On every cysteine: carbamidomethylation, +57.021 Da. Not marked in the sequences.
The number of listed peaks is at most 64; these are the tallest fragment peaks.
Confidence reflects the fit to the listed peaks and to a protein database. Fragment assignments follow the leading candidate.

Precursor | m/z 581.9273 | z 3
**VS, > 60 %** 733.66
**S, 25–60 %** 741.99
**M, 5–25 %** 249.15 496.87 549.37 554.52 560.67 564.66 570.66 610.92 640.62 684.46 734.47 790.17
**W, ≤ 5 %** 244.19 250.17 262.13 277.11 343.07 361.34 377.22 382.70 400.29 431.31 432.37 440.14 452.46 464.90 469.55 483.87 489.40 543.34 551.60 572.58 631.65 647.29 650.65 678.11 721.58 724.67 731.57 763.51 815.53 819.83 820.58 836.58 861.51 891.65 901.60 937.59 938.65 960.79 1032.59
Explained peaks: y6++ = 382.70 | y7++ = 440.14 | y8++ = 496.87 | y9++ = 554.52 | y10++ = 610.92 | y11++ = 684.46 | y12++ = 741.99 | y13++ = 815.53 | b2+ = 262.13 | b12++ = 721.58 | y12-NH3++ = 733.66
Peptide call: NM(ox)DFLDIDKDM(ox)AQR (near certain, 99%)
Mods: oxidation on M2 and oxidation on M11
Elemental formula: C71H114N20O27S2
Theoretical neutral mass: 1742.7604 Da
Precursor mass error: -0.2 ppm
Explained intensity: 53%
Cleavages seen: 9 of 13
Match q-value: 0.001
Source protein: FeS assembly ATPase SufC (sufC, A0A0H3K7Q2)
Location: 128-141
Organism: Staphylococcus aureus
Order taken from the database: K9-A12, Q13-R14

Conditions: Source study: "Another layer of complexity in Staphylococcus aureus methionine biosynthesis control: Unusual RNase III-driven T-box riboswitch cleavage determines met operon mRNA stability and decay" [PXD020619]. The sample under study is from Staphylococcus aureus subsp. aureus str. Newman. Recorded for this sample: strain: Newman; material: cells; medium: chemically defined medium without methionine; treatment: methionine addition after methionine deprivation; dose: 10 mM methionine. Proteolytic enzyme: trypsin. The fragment scans are low resolution (about ±0.5 m/z).